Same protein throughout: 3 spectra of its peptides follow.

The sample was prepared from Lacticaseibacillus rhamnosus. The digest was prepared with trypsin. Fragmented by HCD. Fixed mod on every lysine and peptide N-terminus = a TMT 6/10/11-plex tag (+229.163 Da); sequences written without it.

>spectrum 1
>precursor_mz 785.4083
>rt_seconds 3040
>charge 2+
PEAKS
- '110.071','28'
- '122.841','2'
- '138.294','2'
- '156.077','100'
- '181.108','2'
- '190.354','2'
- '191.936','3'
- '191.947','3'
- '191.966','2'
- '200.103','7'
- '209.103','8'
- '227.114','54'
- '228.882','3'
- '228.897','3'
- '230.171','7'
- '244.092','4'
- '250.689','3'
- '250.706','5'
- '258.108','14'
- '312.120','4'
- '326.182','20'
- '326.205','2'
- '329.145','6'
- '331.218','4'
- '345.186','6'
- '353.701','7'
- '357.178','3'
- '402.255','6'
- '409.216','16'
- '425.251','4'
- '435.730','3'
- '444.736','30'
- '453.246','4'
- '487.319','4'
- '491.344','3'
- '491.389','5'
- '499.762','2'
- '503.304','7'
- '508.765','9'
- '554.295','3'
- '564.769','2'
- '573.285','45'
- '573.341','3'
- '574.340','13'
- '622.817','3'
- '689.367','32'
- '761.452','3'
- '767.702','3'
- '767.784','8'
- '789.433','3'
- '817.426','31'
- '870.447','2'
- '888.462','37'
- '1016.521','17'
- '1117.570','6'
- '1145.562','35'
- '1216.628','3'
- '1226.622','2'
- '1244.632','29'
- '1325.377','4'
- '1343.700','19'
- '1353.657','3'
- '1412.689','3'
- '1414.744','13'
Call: TATADQAQEVVAH (confident)
Fragment annotation:
mz,ion
156.077,y1 +H
227.114,y2 +A
326.182,y3 +V
425.251,y4 +V
554.295,y5 +E
331.218,b1 +T
402.255,b2 +A
503.304,b3 +T
574.340,b4 +A
689.367,b5 +D
817.426,b6 +Q
888.462,b7 +A
1016.521,b8 +Q
1145.562,b9 +E
1244.632,b10 +V
1343.700,b11 +V
1414.744,b12 +A
209.103,y2-H2O
870.447,b7-H2O
1226.622,b10-H2O
789.433,a6
1117.570,a9
200.103,QA internal
244.092,DQ internal
258.108,QE internal
329.145,AQE internal
357.178,QEV internal
110.071,immonium H
230.171,whole tag

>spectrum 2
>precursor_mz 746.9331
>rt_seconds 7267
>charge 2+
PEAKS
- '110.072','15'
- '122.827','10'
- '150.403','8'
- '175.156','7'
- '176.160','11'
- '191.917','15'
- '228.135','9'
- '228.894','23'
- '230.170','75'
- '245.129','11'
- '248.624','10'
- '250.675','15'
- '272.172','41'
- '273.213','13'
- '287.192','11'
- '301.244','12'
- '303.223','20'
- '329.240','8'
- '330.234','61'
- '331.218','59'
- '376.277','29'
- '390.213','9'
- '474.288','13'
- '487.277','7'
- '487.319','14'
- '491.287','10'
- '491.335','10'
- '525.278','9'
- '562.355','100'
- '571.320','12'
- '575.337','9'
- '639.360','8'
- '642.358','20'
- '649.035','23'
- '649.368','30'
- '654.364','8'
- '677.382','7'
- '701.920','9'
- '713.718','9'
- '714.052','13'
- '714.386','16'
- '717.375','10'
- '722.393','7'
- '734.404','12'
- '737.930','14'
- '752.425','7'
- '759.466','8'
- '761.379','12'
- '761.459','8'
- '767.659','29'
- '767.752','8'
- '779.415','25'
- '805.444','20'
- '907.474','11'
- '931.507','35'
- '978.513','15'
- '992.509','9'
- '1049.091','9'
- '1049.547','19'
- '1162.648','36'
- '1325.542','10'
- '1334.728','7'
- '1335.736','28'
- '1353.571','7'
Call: TPFIAGN[Deamidated]WK (confident)
Fragment annotation:
mz,ion
376.277,y1 +K
562.355,y2 +W
677.382,y3 +N[Deamidated]
734.404,y4 +G
805.444,y5 +A
1162.648,y8 +PFI
331.218,b1 +T
575.337,b3 +PF
759.466,b5 +IA
931.507,b7 +GN[Deamidated]
717.375,y4-NH3
303.223,a1
737.930,precursor-H2O 2+
230.170,whole tag

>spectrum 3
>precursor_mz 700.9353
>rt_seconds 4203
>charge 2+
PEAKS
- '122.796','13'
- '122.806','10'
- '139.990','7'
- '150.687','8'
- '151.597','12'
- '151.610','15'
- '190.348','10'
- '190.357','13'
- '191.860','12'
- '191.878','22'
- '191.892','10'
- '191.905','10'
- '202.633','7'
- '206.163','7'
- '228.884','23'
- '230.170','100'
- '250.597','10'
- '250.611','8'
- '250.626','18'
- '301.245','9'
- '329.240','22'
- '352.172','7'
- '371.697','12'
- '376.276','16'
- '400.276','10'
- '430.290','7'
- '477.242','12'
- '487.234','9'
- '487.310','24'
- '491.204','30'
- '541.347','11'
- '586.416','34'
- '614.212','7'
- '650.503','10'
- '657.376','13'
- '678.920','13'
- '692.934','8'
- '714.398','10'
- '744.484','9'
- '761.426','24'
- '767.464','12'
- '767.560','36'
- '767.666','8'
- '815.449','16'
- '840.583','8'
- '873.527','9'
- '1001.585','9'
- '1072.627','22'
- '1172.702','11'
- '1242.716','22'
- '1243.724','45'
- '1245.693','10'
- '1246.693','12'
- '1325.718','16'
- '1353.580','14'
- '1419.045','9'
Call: VAGAEGTPLK (probable)
Fragment annotation:
mz,ion
376.276,y1 +K
586.416,y3 +PL
744.484,y5 +GT
873.527,y6 +E
1001.585,y8 +GA
1072.627,y9 +A
329.240,b1 +V
400.276,b2 +A
657.376,b5 +GAE
714.398,b6 +G
815.449,b7 +T
301.245,a1
230.170,whole tag

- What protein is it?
  Triosephosphate isomerase (tpiA, A0A0J6UPB2).

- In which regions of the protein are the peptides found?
  TPFIAGNWK (3-11), VAGAEGTPLK (51-60), TATADQAQEVVAH (177-189).

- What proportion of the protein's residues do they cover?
  Covered residues: 32/251 (13%).